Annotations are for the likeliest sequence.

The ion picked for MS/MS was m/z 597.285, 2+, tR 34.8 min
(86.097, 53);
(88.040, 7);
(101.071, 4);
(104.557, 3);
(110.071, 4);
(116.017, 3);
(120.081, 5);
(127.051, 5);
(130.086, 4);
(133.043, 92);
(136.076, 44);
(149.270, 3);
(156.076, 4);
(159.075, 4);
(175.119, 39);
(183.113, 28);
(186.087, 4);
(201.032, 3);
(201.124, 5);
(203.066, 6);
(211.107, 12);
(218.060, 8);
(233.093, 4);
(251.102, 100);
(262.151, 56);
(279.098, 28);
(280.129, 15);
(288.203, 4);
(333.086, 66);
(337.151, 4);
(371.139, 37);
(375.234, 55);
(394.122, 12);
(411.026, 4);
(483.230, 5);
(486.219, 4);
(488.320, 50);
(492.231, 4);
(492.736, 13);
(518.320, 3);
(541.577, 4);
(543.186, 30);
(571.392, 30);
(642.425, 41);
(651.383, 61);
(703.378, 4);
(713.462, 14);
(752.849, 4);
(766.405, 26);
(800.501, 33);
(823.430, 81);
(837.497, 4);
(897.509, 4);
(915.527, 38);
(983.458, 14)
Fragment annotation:
mz,ion
86.097,imm(L/I)
88.040,imm(D)
101.071,imm(Q)
133.043,imm(C(cam))
136.076,imm(Y)
175.119,y1
183.113,a2
201.124,int LS
211.107,b2
218.060,int C[Carbamidomethyl]G
251.102,int DY-CO
262.151,y2
279.098,int DY
333.086,int C[Carbamidomethyl]GD
371.139,b3
375.234,y3
483.230,y8-H2O(2+)
488.320,y4
492.231,y8(2+)
543.186,b5
651.383,y5
766.405,y6
823.430,y7
983.458,y8
Candidates, best first:
1) [Gln->pyro-Glu]-QVC[Carbamidomethyl]GDYLLSR, confident, 99%
Chemical formula: C51H80N14O17S; Theoretical neutral mass: 1192.5547 Da; Backbone bonds with an ion: 8 of 9; Protein: Influenza virus NS1A-binding protein (IVNS1ABP, Q9Y6Y0); Location: 119-128; Order taken from the database: Q1-V2

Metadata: Sampled organism(s): Homo sapiens. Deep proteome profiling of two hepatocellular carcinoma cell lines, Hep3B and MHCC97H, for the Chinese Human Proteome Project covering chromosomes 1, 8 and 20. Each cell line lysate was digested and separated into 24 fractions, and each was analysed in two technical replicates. MS2 fragmentation method: HCD.